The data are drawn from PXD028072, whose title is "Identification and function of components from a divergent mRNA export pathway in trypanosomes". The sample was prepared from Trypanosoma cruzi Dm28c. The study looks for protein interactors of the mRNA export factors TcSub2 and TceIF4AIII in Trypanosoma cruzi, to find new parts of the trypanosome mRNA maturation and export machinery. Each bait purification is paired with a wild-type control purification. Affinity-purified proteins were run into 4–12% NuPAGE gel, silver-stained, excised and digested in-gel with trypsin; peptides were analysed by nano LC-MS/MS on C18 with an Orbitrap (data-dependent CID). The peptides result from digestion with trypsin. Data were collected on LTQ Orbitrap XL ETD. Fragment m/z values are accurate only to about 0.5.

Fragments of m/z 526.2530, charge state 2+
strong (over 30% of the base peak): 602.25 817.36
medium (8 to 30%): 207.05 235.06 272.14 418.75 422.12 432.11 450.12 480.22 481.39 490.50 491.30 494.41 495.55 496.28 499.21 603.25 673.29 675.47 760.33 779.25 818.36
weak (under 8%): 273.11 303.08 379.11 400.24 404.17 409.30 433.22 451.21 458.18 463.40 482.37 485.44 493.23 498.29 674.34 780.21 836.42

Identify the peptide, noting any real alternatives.
AYGSAPAMAGR
Estimated confidence: very strong, 99%

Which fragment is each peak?
y3 +AGR = 303.08, y6 +PAM = 602.25, y7 +A = 673.29, y8 +S = 760.33, y9 +G = 817.36, y9++ = 409.30, b2 +AY = 235.06, b4 +GS = 379.11, b5 +A = 450.12, y9-H2O++ = 400.24, b5-H2O = 432.11, a2 = 207.05, a5 = 422.12, b5-H2O 13C = 433.22, b5 13C = 451.21, y6 13C = 603.25, y7 13C = 674.34, y9 13C = 818.36

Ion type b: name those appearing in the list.
b2, b4 and b5.

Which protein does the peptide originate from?
Mitochondrial carrier protein (TCDM_07721, V5BE12), residues 151 to 161.

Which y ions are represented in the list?
y3, y6, y7, y8 and y9.

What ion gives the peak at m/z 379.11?
At m/z 379.11: b4, corresponding to the first 4 residues (AYGS), charge 1+.